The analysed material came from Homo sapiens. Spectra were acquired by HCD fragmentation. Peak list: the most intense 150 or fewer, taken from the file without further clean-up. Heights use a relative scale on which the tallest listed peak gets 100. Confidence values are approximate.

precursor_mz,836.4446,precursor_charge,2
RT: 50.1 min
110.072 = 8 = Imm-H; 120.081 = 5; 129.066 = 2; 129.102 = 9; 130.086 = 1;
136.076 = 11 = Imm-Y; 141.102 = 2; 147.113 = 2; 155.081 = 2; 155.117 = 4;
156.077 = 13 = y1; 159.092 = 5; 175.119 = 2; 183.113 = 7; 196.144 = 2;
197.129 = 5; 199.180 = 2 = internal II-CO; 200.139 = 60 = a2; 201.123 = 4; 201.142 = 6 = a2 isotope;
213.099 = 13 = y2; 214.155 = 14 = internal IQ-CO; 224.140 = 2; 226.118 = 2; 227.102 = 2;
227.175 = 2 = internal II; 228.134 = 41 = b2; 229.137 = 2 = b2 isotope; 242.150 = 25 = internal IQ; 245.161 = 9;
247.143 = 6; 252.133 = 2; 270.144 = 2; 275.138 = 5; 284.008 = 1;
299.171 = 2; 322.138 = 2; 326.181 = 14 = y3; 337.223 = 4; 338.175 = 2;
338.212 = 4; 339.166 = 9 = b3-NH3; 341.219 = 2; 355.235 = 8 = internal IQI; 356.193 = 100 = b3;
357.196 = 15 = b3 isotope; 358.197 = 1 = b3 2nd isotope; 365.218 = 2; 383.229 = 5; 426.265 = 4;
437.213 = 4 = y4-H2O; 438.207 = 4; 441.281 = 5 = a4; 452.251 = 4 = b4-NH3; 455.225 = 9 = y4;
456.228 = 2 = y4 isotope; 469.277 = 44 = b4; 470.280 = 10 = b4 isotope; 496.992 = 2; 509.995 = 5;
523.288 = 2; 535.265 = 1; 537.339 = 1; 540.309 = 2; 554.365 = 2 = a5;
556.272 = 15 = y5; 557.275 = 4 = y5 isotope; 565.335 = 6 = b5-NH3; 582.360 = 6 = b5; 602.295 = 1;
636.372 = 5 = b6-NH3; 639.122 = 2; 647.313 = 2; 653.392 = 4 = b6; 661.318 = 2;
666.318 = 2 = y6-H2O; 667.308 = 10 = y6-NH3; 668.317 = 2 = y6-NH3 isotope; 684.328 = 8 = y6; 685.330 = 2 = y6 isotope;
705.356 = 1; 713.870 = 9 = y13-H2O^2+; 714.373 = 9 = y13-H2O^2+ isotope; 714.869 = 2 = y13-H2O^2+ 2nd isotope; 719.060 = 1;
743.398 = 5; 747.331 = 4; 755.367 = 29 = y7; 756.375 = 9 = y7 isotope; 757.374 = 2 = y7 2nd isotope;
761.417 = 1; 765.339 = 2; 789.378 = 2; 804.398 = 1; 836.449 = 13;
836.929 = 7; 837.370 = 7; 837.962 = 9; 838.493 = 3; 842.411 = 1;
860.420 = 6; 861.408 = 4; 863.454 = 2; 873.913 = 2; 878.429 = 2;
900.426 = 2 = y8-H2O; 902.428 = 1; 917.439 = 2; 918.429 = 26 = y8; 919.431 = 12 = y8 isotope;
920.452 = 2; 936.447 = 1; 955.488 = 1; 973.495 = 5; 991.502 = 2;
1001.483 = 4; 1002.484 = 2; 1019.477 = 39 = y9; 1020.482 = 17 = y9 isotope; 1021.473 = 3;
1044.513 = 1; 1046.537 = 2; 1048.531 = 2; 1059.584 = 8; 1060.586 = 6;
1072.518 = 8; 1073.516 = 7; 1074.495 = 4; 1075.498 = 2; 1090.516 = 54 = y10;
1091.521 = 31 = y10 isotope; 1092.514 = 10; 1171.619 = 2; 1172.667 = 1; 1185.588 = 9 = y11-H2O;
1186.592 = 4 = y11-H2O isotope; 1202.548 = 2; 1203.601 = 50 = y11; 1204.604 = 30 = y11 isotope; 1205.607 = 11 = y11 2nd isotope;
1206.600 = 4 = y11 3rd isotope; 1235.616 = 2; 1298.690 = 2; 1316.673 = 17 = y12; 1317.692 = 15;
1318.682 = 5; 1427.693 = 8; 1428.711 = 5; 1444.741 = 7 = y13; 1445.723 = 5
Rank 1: NIQIIATYAQTELGH
Conf.: 0.90
Elemental formula: C74H118N20O24; Error: +7.1 ppm; Bonds covered: 13 of 14; Taxon: Homo sapiens